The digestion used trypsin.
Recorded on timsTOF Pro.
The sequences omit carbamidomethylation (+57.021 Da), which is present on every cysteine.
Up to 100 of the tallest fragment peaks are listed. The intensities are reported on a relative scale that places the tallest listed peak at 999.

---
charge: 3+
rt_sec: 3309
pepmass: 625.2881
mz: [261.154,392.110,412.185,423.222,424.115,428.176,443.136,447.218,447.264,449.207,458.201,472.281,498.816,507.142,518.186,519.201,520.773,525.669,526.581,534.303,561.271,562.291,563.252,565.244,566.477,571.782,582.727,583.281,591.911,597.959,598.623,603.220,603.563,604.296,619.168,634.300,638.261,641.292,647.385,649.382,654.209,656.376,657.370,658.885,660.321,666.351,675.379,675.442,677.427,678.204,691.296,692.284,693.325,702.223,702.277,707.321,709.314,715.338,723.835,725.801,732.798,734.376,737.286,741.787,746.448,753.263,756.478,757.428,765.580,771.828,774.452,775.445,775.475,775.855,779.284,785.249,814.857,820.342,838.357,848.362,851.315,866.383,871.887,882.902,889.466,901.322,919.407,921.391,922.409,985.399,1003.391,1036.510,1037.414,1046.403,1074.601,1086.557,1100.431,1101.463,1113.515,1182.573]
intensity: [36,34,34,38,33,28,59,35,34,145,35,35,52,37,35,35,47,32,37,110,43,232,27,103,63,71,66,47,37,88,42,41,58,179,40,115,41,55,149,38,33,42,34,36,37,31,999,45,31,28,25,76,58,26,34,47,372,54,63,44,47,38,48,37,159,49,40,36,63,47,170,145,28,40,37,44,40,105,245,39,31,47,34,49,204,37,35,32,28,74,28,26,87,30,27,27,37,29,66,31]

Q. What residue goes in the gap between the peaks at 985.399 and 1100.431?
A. They sit 115.032 apart, and that matches aspartate (D) (residue mass 115.027).

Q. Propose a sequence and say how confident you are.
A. RYELLVDM(+15.99)EDFEGNK
Est. probability: 0.99
Other possibilities: none close

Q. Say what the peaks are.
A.
ion	m/z
y2	261.154
internal DM(+15.99)E	392.110
y4	447.218
b3	449.207
internal DM(+15.99)ED	507.142
a4	534.303
b4	562.291
b9^2	583.281
a5	647.385
b5-H2O	657.370
b5	675.379
y6-H2O	691.296
y6-NH3	692.284
y6	709.314
b6-NH3	757.428
b6	774.452
y7-H2O	820.342
y7	838.357
b7	889.466
y8-CH4SO	921.391
y8	985.399
b8	1036.510
y9	1100.431

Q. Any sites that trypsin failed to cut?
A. Missed sites: 1, after R1.

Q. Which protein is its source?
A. Microfibril associated protein 4 (LOC116065589, A0A8C9XBN7, Sander lucioperca), residues 118 to 132 (shared; other genes: 10).

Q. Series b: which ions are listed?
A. b3, b4, b5, b6, b7, b8 and b9.